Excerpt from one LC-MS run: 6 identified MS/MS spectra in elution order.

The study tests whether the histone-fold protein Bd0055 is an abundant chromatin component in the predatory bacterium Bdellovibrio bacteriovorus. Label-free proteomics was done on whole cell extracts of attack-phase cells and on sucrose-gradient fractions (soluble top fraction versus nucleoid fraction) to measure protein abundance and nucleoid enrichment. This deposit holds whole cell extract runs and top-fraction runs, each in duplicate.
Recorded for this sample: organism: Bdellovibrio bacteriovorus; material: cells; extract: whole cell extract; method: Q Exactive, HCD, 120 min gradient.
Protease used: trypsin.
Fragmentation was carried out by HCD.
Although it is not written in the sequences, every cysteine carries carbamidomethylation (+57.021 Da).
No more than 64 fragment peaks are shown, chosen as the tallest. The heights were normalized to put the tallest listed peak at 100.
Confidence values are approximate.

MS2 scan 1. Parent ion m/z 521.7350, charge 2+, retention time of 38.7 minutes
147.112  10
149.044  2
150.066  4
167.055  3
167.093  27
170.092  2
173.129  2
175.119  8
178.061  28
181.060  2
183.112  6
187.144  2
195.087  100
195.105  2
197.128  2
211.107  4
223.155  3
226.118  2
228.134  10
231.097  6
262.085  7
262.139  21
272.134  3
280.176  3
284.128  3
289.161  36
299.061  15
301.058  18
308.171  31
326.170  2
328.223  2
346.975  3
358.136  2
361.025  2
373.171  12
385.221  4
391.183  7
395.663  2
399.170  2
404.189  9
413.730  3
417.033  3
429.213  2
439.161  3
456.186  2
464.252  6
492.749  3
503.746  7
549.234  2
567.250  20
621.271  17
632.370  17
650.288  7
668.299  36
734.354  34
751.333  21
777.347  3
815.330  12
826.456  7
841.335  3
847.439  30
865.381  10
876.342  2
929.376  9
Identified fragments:
ion	m/z
y1 +R	175.119
y2 +N	289.161
y3 +D	404.189
y4 +Y	567.250
y4++	284.128
y5 +T	668.299
y6 +M(ox)	815.330
y7 +N	929.376
b2 +IN	228.134
y2-NH3	272.134
y4-H2O	549.234
y5-H2O	650.288
y6-CH4SO	751.333
y6-H2O++	399.170
y7-CH4SO	865.381
y7-H2O++	456.186
b2-NH3	211.107
b5-H2O	621.271
Proposed peptides:
  INM(ox)TYDNR	99%
Likely interfering peptide: GHILTEEDK, charge 2, m/z 521.26; its peaks: y1 147.112, b2 195.087, y2 262.139, b3 308.171, y3 391.183, y6 734.354, y7 847.439

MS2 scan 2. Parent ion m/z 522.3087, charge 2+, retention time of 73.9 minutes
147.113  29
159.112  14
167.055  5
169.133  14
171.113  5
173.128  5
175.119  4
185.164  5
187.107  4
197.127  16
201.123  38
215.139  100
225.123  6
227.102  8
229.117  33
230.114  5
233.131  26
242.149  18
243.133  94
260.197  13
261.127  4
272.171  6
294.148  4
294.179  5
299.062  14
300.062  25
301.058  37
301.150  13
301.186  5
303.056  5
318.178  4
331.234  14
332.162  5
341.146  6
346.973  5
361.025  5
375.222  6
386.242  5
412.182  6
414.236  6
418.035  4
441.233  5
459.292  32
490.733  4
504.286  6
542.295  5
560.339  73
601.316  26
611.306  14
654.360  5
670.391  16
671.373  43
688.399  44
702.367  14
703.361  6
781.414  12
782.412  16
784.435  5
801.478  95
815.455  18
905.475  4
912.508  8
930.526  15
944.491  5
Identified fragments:
ion	m/z
y1 +K	147.113
y2 +L	260.197
y3 +A	331.234
y5 +GA	459.292
y6 +T	560.339
y7 +Q	688.399
y8 +I	801.478
y9 +E	930.526
b2 +LE	243.133
y7-H2O	670.391
y7-NH3	671.373
y9-H2O	912.508
b2-H2O	225.123
a2	215.139
internal QT	230.114
internal IQ	242.149
internal TGAA	301.150
Proposed peptides:
  LEIQTGAALK	99%

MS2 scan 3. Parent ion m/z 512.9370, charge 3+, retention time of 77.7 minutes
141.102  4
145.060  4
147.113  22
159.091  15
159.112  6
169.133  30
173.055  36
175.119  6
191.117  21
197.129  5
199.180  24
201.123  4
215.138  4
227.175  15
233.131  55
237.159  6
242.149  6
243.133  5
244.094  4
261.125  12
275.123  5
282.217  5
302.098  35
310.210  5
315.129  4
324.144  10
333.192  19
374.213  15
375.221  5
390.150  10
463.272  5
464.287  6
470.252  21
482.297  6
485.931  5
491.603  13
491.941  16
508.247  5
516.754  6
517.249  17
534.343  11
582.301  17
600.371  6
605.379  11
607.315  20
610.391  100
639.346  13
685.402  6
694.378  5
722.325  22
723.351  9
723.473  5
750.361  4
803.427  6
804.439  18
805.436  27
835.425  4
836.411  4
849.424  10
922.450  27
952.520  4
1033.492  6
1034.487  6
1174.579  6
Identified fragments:
ion	m/z
y1 +K	147.113
y2 +W	333.192
y3 +H	470.252
y4 +H	607.315
y5 +D	722.325
y6 +I	835.425
y7 +S	922.450
y9++ +LQ	582.301
b2 +M(ox)I	261.125
b3 +L	374.213
y8-NH3	1033.492
y8-H2O++	516.754
y8-NH3++	517.249
b2-CH4SO	197.129
b3-CH4SO	310.210
a2	233.131
precursor-CH4SO+++	491.603
internal DHH	390.150
immonium W	159.091
precursor-CH4SO+++ iso1	491.941
y8-NH3 iso1	1034.487
Proposed peptides:
  M(ox)ILLQSIDHHWK	99%

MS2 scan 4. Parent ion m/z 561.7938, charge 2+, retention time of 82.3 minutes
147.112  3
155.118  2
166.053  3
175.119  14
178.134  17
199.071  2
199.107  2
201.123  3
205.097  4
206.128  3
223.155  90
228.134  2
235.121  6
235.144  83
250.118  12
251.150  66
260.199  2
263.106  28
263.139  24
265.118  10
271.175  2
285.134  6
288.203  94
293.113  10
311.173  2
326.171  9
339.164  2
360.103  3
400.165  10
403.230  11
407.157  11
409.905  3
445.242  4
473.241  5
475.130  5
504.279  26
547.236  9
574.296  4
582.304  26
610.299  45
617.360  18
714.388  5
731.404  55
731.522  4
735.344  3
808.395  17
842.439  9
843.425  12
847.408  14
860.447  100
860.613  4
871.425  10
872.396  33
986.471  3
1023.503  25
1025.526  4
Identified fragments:
ion	m/z
y1 +R	175.119
y2 +I	288.203
y3 +D	403.230
y4 +T	504.279
y5 +L	617.360
y6 +N	731.404
y7 +E	860.447
y8 +Y	1023.503
b2 +VY	263.139
y2-NH3	271.175
y7-H2O	842.439
y7-NH3	843.425
a2	235.144
internal NL	228.134
internal YE-CO	265.118
internal YE	293.113
internal YEN	407.157
Proposed peptides:
  VYENLTDIR	99%

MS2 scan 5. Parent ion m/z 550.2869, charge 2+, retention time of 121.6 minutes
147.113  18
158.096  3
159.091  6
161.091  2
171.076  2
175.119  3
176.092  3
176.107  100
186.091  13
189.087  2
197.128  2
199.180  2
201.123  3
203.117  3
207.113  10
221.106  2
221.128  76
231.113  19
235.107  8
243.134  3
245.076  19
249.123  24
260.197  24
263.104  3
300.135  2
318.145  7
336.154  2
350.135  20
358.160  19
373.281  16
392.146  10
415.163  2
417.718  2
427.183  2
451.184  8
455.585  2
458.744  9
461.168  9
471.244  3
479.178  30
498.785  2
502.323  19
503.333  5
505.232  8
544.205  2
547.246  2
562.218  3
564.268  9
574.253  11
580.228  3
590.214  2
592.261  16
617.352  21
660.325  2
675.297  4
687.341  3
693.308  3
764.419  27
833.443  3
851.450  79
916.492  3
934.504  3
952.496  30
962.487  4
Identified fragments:
ion	m/z
y1 +K	147.113
y2 +L	260.197
y3 +L	373.281
y4 +E	502.323
y5 +D	617.352
y6 +F	764.419
y7 +S	851.450
y8 +T	952.496
b2 +FT	249.123
b3 +S	336.154
y7-H2O	833.443
y7-NH3++	417.718
b2-H2O	231.113
b3-H2O	318.145
a2	221.128
internal TS-CO	161.091
internal TS-H2O	171.076
internal TS	189.087
internal SF-CO	207.113
internal SF	235.107
internal EL	243.134
internal DE	245.076
internal FD	263.104
internal SFD	350.135
internal DEL	358.160
internal FDE	392.146
internal TSFD	451.184
internal DELL	471.244
internal SFDE	479.178
internal FDEL	505.232
Proposed peptides:
  FTSFDELLK	99%

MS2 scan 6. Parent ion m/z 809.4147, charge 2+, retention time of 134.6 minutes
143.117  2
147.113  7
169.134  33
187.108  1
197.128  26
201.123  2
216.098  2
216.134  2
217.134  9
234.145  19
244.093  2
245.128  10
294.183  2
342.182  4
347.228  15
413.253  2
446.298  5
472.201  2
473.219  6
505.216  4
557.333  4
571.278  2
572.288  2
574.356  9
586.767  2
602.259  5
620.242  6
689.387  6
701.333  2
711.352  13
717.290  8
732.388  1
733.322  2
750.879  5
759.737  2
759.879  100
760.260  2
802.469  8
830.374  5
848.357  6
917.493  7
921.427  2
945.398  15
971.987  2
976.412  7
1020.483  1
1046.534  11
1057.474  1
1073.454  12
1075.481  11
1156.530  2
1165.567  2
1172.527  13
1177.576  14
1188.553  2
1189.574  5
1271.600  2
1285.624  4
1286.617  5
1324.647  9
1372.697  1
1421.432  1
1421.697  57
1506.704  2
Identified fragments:
ion	m/z
y1 +K	147.113
y2 +S	234.145
y3 +L	347.228
y4 +V	446.298
y5 +Q	574.356
y6 +D	689.387
y7 +L	802.469
y8 +D	917.493
y9 +E	1046.534
y10 +M	1177.576
y11 +F	1324.647
y12 +P	1421.697
y12++	711.352
y13++ +P	759.879
b2 +VP	197.128
b3 +P	294.183
b5 +FM	572.288
b6 +E	701.333
b10	1172.527
b11 +V	1271.600
y2-H2O	216.134
y5-NH3	557.333
y13-H2O++	750.879
a2	169.134
internal LS	201.123
internal DQ-CO	216.098
internal PF-CO	217.134
internal DQ	244.093
internal PF	245.128
internal PPF	342.182
internal DLDQ	472.201
internal PPFM	473.219
internal PFMED	620.242
internal PPFMED	717.290
internal PFMEDL	733.322
Proposed peptides:
  VPPFMEDLDQVLSK	99%